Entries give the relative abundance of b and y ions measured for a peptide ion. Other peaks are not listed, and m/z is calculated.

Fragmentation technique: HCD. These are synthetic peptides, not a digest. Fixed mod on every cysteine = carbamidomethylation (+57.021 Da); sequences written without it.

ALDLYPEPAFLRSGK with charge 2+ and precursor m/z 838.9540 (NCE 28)
185.128 3 b2
300.155 27 b3
413.239 21 b4
438.259 4 y8²⁺
447.267 1 y4
551.306 15 y10²⁺
560.352 1 y5
576.303 11 b5
632.838 11 y11²⁺
689.380 3 y12²⁺
707.420 1 y6
746.893 3 y13²⁺
875.510 17 y8
1004.552 3 y9
1101.605 100 y10
1264.668 12 y11
1377.753 1 y12
1492.779 1 y13

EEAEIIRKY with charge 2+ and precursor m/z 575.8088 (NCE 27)
182.081 26 y1
259.092 43 b2
310.176 17 y2
330.130 17 b3
346.726 9 y5²⁺
411.248 8 y6²⁺
446.766 57 y7²⁺
459.172 20 b4
466.277 35 y3
485.272 19 b8²⁺
511.287 20 y8²⁺
572.256 7 b5
579.361 77 y4
692.445 73 y5
821.488 54 y6
841.441 11 b7
892.525 100 y7
969.536 5 b8
1021.568 6 y8

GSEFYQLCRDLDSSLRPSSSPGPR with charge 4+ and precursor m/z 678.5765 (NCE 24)
145.061 13 b2
274.103 14 b3
421.172 10 b4
426.246 1 y4
527.294 3 y10²⁺
570.810 5 y11²⁺
576.299 13 y16³⁺
584.235 4 b5
614.326 29 y12²⁺
628.772 4 b10²⁺
629.643 33 y17³⁺
643.304 3 b16³⁺
667.337 43 y18³⁺
671.839 47 y13²⁺
685.314 3 b11²⁺
710.024 56 y19³⁺
712.294 2 b6
728.381 6 y14²⁺
764.378 100 y20³⁺
784.395 2 y8
785.895 6 y15²⁺
813.401 93 y21³⁺
825.378 3 b7
856.415 36 y22³⁺

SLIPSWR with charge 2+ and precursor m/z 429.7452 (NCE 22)
201.123 36 b2
273.145 12 y4²⁺
314.207 11 b3
329.687 12 y5²⁺
448.230 1 y3
545.283 100 y4
658.367 16 y5

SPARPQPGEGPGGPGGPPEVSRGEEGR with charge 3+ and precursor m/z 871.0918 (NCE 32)
232.140 75 y2
412.230 25 b4
846.408 100 y18²⁺
920.458 50 b9
987.967 25 y21²⁺
1100.522 100 y23²⁺
1188.576 25 b13
1190.568 75 b25²⁺

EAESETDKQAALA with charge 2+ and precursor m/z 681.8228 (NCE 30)
201.087 50 b2
203.139 100 y2
274.176 10 y3
330.130 20 b3
417.162 8 b4
509.720 17 b9²⁺
545.238 41 b10²⁺
546.204 12 b5
580.757 25 b11²⁺
601.367 10 y6
716.394 10 y7
762.279 10 b7
817.441 20 y8
890.374 15 b8
946.484 13 y9
1018.432 11 b9
1033.516 33 y10
1089.469 28 b10
1160.507 98 b11

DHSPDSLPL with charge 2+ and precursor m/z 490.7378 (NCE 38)
132.102 4 y1
229.155 100 y2
253.093 10 b2
340.125 18 b3
437.178 2 b4
552.205 2 b5
639.237 4 b6
752.321 5 b7

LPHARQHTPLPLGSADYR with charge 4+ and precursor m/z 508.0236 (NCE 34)
175.119 9 y1
211.144 7 b2
306.143 2 y5²⁺
314.507 2 b8³⁺
338.182 62 y2
346.858 2 b9³⁺
348.203 2 b3
384.553 5 b10³⁺
416.904 4 b11³⁺
420.733 4 b7²⁺
439.722 3 y8²⁺
453.209 15 y3
471.257 41 b8²⁺
519.783 20 b9²⁺
524.246 13 y4
576.325 100 b10²⁺
611.278 11 y5
624.852 3 b11²⁺
668.300 58 y6
681.394 1 b12²⁺
703.400 1 b6
709.904 3 b13²⁺
781.384 12 y7
840.459 3 b7
878.437 4 y8
941.506 5 b8
1151.643 1 b10

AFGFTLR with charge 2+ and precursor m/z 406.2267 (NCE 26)
175.119 4 y1
219.113 12 b2
276.134 3 b3
288.203 1 y2
370.708 4 y6²⁺
389.251 8 y3
536.319 9 y4
593.341 100 y5
740.409 6 y6

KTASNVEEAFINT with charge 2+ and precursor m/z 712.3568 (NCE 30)
120.066 12 y1
230.150 2 b2
234.108 55 y2
301.187 2 b3
347.193 11 y3
365.690 2 b7²⁺
388.219 3 b4
430.211 14 b8²⁺
465.730 20 b9²⁺
494.261 3 y4
502.262 3 b5
539.264 6 b10²⁺
601.330 14 b6
694.341 6 y6
730.373 11 b7
823.383 1 y7
859.416 23 b8
930.453 65 b9
1077.521 100 b10
1190.605 52 b11
1304.648 3 b12

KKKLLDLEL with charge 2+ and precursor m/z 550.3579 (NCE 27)
132.102 13 y1
257.197 5 b2
261.145 8 y2
374.229 5 y3
385.292 4 b3
420.289 12 b7²⁺
484.811 100 b8²⁺
498.376 4 b4
602.340 3 y5
611.460 10 b5
726.487 17 b6
839.571 26 b7
843.519 10 y7
968.614 19 b8
971.614 13 y8

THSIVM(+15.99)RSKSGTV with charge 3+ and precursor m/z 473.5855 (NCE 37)
110.071 42 Imm-H
118.086 22 y1
219.134 15 y2
239.114 100 b2
276.155 1 y3
326.146 14 b3
421.221 7 b7²⁺
439.230 5 b4
441.229 3 y8²⁺
490.763 4 y9²⁺
491.282 6 y5
528.785 2 b9²⁺
538.298 4 b5
547.305 4 y10²⁺
578.314 5 y6
590.821 18 y11²⁺
600.811 3 b11²⁺
734.416 2 y7
881.451 5 y8
980.519 4 y9